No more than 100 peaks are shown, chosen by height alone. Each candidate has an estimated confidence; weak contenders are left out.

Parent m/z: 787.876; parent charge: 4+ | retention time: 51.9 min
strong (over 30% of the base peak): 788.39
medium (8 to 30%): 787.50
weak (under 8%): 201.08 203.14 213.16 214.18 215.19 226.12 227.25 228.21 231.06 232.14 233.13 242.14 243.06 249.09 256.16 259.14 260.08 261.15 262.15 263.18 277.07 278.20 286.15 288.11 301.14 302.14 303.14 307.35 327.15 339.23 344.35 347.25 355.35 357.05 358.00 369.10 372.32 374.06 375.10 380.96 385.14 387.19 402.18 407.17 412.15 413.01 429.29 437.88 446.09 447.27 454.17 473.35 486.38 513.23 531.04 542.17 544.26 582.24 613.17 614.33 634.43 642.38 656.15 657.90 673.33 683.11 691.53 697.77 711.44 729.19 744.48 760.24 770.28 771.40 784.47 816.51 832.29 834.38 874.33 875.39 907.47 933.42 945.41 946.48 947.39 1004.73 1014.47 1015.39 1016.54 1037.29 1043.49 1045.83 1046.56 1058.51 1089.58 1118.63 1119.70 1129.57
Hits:
* HYQIAFNAIPQIDKFQDN(deam)GYTFEEMK (probable, 85%)
* HYQIAFNAIPQIDKFQ(deam)DNGYTFEEMK (outside chance, 5%)
Localization is not certain.
Modifications: deamidation on N18
Intensity explained: 16%
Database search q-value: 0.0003
Taxon: Bacillus subtilis
Residues whose order the peaks leave open: P10-Q11, I12-D17, N18-Y20, F22-E23, M25-K26
Fragment matches (top candidate): b3²⁺ 215.19; y2 278.20; b2 301.14; b5²⁺ 307.35; y3 407.17; b7²⁺ 437.88; b8²⁺ 473.35; b4 542.17; b5 613.17; b5 isotope 614.33; b11²⁺ 642.38; y5 683.11; y17³⁺ 697.77; b6 760.24; y6 784.47; b7 874.33; b7 isotope 875.39; y15²⁺ 933.42; b8 945.41; b8 isotope 946.48; y25³⁺ 1004.73; b17²⁺ 1015.39; y17²⁺ 1045.83; b9 1058.51

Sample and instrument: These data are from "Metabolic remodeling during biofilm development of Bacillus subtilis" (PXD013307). This one is from Bacillus subtilis subsp. subtilis NCIB 3610 = ATCC 6051 = DSM 10. Proteolysis: trypsin. The experiment used HCD for fragmentation. Expect fragment mass errors of up to 0.5 m/z.